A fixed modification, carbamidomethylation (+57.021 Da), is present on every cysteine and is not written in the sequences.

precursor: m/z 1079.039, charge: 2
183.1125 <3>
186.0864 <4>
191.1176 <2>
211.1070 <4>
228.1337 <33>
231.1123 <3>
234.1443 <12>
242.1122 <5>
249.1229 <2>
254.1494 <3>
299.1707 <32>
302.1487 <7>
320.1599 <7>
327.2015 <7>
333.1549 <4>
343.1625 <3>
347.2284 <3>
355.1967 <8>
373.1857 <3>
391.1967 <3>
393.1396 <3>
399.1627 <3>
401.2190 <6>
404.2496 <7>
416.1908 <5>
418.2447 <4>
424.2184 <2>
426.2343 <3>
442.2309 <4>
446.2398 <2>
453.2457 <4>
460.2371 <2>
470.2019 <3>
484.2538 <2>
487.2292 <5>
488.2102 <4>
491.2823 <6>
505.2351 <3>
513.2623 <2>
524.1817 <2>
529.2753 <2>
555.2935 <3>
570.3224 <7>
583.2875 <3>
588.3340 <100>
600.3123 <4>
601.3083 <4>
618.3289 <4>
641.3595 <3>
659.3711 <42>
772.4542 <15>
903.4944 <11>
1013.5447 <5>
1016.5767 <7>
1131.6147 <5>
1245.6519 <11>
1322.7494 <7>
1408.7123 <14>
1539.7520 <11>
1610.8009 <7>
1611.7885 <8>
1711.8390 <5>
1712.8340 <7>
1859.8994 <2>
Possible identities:
1. LNAFTAMYNDLMLAPSGLSK (almost certain)
Monoisotopic mass: 2156.0646 Da
Explained intensity: 81%
Cleavages seen: 17 of 19
Source protein: Alkylhydroperoxidase AhpD family core domain protein (SPO3757, Q5LM06)
Taxon: Ruegeria pomeroyi
Order not shown by the fragments: L1-N2, S19-K20
Marked peaks:
- 186.0864: int. NA
- 211.1070: b2-NH3
- 228.1337: b2
- 231.1123: int. FT-H2O
- 234.1443: y2
- 242.1122: int. PSG
- 249.1229: int. FT
- 299.1707: b3
- 302.1487: int. AFT-H2O
- 320.1599: int. AFT
- 333.1549: int. NAF
- 343.1625: int. NDL
- 347.2284: y3
- 355.1967: int. PSGL
- 391.1967: int. AFTA
- 393.1396: int. YND
- 404.2496: y4
- 418.2447: a4
- 442.2309: int. PSGLS
- 446.2398: b4
- 491.2823: y5
- 524.1817: int. MYND
- 529.2753: b5-H2O
- 570.3224: y6-H2O
- 588.3340: y6
- 600.3123: b6-H2O
- 618.3289: b6
- 641.3595: y7-H2O
- 659.3711: y7
- 772.4542: y8
- 903.4944: y9
- 1016.5767: y10
- 1131.6147: y11
- 1245.6519: y12
- 1408.7123: y13
- 1539.7520: y14
- 1610.8009: y15
- 1711.8390: y16
- 1712.8340: y16 13C

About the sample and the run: The study's record names Alteromonas macleodii and Ruegeria pomeroyi DSS-3. Sample conditions: strain: DSS-3; material: cells; medium: acetate. Proteins were proteolysed with trypsin. Data acquired on Orbitrap Fusion.